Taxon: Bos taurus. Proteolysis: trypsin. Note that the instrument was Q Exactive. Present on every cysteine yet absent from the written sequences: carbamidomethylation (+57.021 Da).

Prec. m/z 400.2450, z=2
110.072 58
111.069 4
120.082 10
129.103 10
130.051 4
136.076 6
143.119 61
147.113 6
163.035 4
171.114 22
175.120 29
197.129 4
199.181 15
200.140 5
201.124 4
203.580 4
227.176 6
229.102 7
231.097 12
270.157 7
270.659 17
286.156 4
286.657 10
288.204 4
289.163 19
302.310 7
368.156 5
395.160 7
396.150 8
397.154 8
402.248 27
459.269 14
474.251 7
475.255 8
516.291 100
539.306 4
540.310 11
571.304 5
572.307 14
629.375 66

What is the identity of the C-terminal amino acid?
The residue is arginine (R).

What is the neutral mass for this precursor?
Subtract 1.00728 from the m/z and multiply the result by 2: 798.475 Da.

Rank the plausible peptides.
1. GLLGGNIR [99%]

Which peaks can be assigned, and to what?
516.291 = y5 | 629.375 = y6 | 143.119 = a2 | 175.120 = y1 | 402.248 = y3 | 171.114 = b2 | 199.181 = internal LL-CO | 459.269 = y4 | 227.176 = internal LL | 288.204 = y2

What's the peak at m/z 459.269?
The peak at m/z 459.269 belongs to y4, i.e. the last 4 residues (GNIR), charge 1+.